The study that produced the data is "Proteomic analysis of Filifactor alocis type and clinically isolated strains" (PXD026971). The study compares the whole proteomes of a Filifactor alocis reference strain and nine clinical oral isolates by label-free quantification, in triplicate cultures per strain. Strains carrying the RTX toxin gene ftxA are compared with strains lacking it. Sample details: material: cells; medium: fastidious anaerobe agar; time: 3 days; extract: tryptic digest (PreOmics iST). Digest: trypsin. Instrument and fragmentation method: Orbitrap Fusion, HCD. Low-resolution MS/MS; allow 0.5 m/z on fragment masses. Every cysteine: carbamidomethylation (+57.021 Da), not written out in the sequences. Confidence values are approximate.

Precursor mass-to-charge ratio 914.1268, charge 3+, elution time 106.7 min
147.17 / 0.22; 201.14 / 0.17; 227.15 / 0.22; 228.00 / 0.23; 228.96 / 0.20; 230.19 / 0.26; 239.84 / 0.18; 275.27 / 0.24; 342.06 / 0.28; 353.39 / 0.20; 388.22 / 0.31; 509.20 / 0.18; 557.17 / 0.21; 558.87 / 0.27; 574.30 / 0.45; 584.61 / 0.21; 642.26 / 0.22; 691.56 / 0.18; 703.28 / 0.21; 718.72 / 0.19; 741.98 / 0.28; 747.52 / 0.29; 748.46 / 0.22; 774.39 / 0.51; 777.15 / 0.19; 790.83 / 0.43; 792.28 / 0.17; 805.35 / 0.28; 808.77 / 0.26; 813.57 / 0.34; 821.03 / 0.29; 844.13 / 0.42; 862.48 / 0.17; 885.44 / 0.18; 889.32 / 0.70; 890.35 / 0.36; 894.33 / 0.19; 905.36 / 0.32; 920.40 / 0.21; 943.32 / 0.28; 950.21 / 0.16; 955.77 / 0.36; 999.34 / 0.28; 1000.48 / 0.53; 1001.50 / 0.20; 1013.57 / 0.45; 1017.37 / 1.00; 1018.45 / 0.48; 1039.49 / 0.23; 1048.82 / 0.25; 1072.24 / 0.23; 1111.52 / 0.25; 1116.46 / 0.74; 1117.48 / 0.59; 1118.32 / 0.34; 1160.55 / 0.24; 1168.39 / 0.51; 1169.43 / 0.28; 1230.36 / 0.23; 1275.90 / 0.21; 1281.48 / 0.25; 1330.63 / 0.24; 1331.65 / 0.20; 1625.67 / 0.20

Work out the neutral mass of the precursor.
(m/z − 1.00728) × 3 = 2739.359 Da.

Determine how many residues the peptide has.
Residues: 24.

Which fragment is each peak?
147.17	y1
388.22	y3
574.30	y5
703.28	y6
774.39	y7
889.32	y8
1017.37	y9
509.20	y9^2+
1116.46	y10
558.87	y10^2+
1330.63	y12
805.35	b7
1039.49	b9
1168.39	b10
584.61	b10^2+
1281.48	b11
862.48	b15^2+
557.17	y5-NH3
999.34	y9-H2O
890.35	y8 isotope
1018.45	y9 isotope
1117.48	y10 isotope
1169.43	b10 isotope
1331.65	y12 isotope

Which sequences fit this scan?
{"FTKPEDSYAELETLVQDAESVLQK": "99%"}

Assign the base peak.
It is y9 at m/z 1017.37: the last 9 residues (QDAESVLQK), charge 1+.